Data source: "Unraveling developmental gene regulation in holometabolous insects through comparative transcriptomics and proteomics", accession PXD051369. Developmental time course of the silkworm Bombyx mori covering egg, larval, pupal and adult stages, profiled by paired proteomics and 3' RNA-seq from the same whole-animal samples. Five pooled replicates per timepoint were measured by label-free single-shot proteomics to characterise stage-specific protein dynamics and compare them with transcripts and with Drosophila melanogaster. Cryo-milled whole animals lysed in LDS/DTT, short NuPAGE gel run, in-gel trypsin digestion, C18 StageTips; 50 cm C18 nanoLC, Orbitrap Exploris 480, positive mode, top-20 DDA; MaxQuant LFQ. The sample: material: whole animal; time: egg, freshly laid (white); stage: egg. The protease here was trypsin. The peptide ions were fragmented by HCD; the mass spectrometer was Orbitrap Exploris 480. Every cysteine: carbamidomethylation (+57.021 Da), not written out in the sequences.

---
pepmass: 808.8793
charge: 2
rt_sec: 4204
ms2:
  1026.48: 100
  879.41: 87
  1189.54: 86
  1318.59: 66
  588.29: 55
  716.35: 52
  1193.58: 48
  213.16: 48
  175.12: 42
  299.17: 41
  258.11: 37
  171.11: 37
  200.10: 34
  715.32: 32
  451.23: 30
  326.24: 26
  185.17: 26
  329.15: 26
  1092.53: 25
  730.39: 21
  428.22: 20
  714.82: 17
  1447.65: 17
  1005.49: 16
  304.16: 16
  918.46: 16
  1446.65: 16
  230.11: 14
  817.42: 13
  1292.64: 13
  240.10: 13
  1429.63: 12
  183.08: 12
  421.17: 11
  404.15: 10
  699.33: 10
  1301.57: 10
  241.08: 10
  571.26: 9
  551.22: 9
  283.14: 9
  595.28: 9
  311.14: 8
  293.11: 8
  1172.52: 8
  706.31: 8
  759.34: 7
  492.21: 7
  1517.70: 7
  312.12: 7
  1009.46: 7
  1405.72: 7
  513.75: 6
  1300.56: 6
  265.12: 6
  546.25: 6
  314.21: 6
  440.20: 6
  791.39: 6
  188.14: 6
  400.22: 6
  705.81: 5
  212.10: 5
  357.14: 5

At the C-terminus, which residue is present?
Arginine (R)

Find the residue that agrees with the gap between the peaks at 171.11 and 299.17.
The two peaks differ by 128.06; this matches glutamine (Q), residue mass 128.06.

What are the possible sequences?
VAQEYFYQHFER 0.99

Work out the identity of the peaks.
171.11 b2; 175.12 y1; 200.10 internal AQ; 230.11 internal QE-CO; 240.10 internal QE-H2O; 258.11 internal QE; 265.12 internal EY-CO; 283.14 internal YF-CO; 293.11 internal EY; 299.17 b3; 304.16 y2; 311.14 internal YF; 329.15 internal AQE; 400.22 a4; 421.17 internal QEY; 428.22 b4; 451.23 y3; 492.21 internal AQEY; 513.75 y7²⁺; 571.26 y4-NH3; 588.29 y4; 595.28 y8²⁺; 699.33 y5-NH3; 714.82 y10-H2O²⁺; 715.32 y10-NH3²⁺; 716.35 y5; 759.34 y11²⁺; 879.41 y6; 1009.46 y7-NH3; 1026.48 y7; 1172.52 y8-NH3; 1189.54 y8; 1301.57 y9-NH3; 1318.59 y9; 1429.63 y10-NH3; 1446.65 y10; 1447.65 y10 iso1

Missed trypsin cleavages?
None present.

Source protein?
Uncharacterized protein (A0A8R2C9S3), residues 961 to 972 (not unique: other genes encoding it, 2).

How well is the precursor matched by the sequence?
m/z calculated: 808.8782. Resulting error: +1.3 ppm.

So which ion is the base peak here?
The m/z 1026.48 peak is y7, meaning the last 7 residues (FYQHFER), charge 1+.